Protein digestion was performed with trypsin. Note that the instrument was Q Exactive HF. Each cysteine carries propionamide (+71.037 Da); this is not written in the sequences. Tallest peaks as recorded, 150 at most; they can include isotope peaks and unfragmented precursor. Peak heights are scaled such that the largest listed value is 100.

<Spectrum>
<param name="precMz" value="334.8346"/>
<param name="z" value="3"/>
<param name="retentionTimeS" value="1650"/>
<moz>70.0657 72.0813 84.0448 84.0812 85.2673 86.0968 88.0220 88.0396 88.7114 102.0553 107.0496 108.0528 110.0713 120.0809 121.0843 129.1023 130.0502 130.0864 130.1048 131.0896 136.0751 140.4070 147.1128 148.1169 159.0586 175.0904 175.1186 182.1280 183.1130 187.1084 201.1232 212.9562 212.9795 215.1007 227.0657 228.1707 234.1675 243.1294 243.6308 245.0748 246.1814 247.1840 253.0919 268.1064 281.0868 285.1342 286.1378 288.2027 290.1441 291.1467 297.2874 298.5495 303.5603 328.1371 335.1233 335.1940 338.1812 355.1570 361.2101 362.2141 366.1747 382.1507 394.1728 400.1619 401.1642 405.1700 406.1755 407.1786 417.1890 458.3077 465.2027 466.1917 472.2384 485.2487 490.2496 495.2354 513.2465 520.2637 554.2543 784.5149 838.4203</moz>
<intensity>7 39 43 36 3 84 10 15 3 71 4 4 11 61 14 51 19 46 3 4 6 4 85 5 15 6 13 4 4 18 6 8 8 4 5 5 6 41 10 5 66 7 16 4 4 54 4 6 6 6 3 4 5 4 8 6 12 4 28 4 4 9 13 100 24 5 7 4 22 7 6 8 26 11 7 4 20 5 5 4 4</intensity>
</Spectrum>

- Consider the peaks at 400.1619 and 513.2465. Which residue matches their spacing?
  That is a gap of 113.0846, so it matches leucine or isoleucine (L/I) (residue mass 113.0841).

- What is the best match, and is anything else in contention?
  FHDIEDVK
Reliability: confident

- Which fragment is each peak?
  - imm(V), 72.0813
- imm(E-H2O), 84.0448
- imm(K-NH3), 84.0812
- imm(L/I), 86.0968
- imm(D), 88.0396
- imm(E), 102.0553
- imm(H), 110.0713
- imm(F), 120.0809
- imm(F) M+1, 121.0843
- y(1)-H2O+, 129.1023
- y(1)-NH3+, 130.0864
- y(1)-H2O+ M+1, 130.1048
- y(1)-NH3+ M+1, 131.0896
- y(1)+, 147.1128
- y(1)+ M+1, 148.1169
- internal DV-CO, 187.1084
- internal DV, 215.1007
- internal ED-H2O, 227.0657
- y(2)-H2O+, 228.1707
- internal ED, 245.0748
- y(2)+, 246.1814
- y(2)+ M+1, 247.1840
- internal HD, 253.0919
- b(2)+, 285.1342
- b(2)+ M+1, 286.1378
- y(3)+, 361.2101
- y(3)+ M+1, 362.2141
- internal HDI, 366.1747
- b(3)-H2O+, 382.1507
- b(3)+, 400.1619
- b(3)+ M+1, 401.1642
- y(4)-H2O+, 472.2384
- a(4)+, 485.2487
- y(4)+, 490.2496
- b(4)-H2O+, 495.2354
- b(4)+, 513.2465

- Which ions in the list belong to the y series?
  y1, y2, y3 and y4.